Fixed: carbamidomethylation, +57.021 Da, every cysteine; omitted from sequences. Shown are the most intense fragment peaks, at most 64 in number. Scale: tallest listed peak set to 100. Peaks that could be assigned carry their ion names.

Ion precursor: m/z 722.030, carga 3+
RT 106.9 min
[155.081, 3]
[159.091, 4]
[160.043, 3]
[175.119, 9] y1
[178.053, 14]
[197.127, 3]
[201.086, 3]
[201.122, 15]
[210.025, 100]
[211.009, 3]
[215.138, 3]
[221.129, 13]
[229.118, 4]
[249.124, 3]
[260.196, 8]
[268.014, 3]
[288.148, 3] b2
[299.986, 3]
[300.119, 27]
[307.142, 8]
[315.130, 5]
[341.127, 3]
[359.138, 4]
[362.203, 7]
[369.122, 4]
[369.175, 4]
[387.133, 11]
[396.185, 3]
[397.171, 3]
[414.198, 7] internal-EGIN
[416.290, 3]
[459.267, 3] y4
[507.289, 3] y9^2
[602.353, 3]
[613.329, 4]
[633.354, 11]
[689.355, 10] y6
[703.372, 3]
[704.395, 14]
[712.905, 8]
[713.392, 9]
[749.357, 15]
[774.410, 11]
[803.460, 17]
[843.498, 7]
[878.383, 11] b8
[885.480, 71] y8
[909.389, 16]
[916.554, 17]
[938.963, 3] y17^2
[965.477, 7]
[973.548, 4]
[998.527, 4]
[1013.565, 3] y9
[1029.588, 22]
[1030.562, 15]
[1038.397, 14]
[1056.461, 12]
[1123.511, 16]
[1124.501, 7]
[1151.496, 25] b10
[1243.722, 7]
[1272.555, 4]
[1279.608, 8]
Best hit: MRPFSGSDCLKPVTEGINR
Est. probability: 90%
Modified residues: only the fixed ones
Formula: C91H150N28O29S2
Share of listed intensity explained: 22%
Backbone bonds with an ion: 7 of 18
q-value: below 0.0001
From protein: Sphingosine-1-phosphate lyase (Sply, Q9V7Y2)
Protein positions: 1-19
Taxon: Drosophila melanogaster
Neutral mass: 2163.068 Da
Stretches of unproven order: M1-R2, P3-D8, C9-L10, P12-V13, T14-E15, G16-N18

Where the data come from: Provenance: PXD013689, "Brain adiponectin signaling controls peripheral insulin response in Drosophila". The sample originates from Drosophila melanogaster. Sample details: material: whole larvae lysate; extract: anti-Myc immunoprecipitation. Digested with trypsin. The experiment used Q Exactive as its mass spectrometer.